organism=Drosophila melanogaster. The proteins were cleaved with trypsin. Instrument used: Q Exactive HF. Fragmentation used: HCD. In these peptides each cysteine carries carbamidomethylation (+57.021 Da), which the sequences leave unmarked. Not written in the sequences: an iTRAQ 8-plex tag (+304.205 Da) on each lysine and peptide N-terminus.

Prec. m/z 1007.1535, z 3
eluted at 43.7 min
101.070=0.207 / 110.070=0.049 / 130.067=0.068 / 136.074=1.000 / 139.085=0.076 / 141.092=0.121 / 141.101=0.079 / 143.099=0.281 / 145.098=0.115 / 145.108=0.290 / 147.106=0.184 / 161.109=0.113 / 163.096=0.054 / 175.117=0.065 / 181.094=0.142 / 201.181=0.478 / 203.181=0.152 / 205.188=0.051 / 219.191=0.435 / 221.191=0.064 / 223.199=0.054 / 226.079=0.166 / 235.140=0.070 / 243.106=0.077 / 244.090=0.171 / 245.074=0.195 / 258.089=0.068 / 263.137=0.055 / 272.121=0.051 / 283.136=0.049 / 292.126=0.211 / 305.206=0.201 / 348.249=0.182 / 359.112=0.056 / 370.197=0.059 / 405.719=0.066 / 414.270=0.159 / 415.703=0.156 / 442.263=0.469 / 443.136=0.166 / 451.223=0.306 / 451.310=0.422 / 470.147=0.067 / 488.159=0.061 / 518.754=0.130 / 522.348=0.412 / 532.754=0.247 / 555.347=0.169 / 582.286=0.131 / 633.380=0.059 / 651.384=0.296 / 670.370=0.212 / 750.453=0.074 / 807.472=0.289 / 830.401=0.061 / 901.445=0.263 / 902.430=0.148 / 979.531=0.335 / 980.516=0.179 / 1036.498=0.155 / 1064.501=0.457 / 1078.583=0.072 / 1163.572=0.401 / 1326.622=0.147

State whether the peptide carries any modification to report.
No modification to report.

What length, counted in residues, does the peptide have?
21 residues long.

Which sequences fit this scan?
HIDCAYVYQNEDEVGDGVEAK
Confidence: very high, 99%
Alternatives: -

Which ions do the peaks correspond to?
{"101.070": "immonium Q", "110.070": "immonium H", "136.074": "immonium Y", "226.079": "NE-H2O internal", "235.140": "YV-CO internal", "243.106": "QN internal", "244.090": "NE internal", "245.074": "ED internal", "263.137": "YV internal", "272.121": "VGD internal", "292.126": "YQ internal", "305.206": "cleaved tag", "359.112": "NED internal", "414.270": "a1", "415.703": "b4²⁺", "442.263": "b1", "451.223": "b5²⁺", "451.310": "y1", "522.348": "y2", "532.754": "b6²⁺", "555.347": "b2", "582.286": "b7²⁺", "633.380": "y3-H2O", "651.384": "y3", "670.370": "b3", "750.453": "y4", "807.472": "y5", "830.401": "b4", "901.445": "b5", "979.531": "y7", "1036.498": "a6", "1064.501": "b6", "1078.583": "y8", "1163.572": "b7", "1326.622": "b8"}

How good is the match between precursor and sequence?
The error is -3.4 ppm relative to the theoretical m/z of 1007.1570.

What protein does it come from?
Aldo-keto reductase 1B (Ar1, M9PF61), residues 77 to 97.

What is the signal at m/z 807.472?
That's y5 at m/z 807.472, in other words the last 5 residues (GVEAK), charge 1+.

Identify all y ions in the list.
y1, y2, y3, y4, y5, y7 and y8.